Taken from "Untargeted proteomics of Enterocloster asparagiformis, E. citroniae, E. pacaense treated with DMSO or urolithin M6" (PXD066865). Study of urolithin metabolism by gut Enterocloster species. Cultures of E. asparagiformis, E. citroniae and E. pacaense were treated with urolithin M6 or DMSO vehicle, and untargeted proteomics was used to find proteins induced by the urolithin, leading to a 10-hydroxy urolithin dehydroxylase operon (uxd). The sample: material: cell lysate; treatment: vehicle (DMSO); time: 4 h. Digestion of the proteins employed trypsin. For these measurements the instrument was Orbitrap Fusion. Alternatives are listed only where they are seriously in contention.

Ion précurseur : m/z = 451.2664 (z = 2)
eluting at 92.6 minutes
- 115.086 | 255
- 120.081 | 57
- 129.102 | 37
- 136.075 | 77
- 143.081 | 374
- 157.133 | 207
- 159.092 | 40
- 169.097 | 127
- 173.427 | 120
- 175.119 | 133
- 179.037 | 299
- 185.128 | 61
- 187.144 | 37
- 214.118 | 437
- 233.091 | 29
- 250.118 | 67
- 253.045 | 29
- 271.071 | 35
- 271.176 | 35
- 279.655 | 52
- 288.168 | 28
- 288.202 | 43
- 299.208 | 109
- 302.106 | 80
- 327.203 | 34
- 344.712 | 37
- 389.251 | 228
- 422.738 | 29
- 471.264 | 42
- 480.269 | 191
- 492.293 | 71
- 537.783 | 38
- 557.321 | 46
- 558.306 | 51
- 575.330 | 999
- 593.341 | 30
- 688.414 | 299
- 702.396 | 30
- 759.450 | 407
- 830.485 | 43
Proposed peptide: AAAIWTLR
Estimated confidence: almost certain
Alternatives: none close
Chemical formula: C42H68N12O10
Precursor error: +0.1 ppm
Ions assigned: a2 at 115.086; b2 at 143.081; internal AI-CO at 157.133; immonium W at 159.092; y1 at 175.119; internal AI at 185.128; b3 at 214.118; y2-NH3 at 271.176; y4-NH3 2+ at 279.655; y4 2+ at 288.168; y2 at 288.202; a4 at 299.208; b4 at 327.203; y5 2+ at 344.712; y3 at 389.251; y4-H2O at 557.321; y4-NH3 at 558.306; y4 at 575.330; y5 at 688.414; y6 at 759.450; y7 at 830.485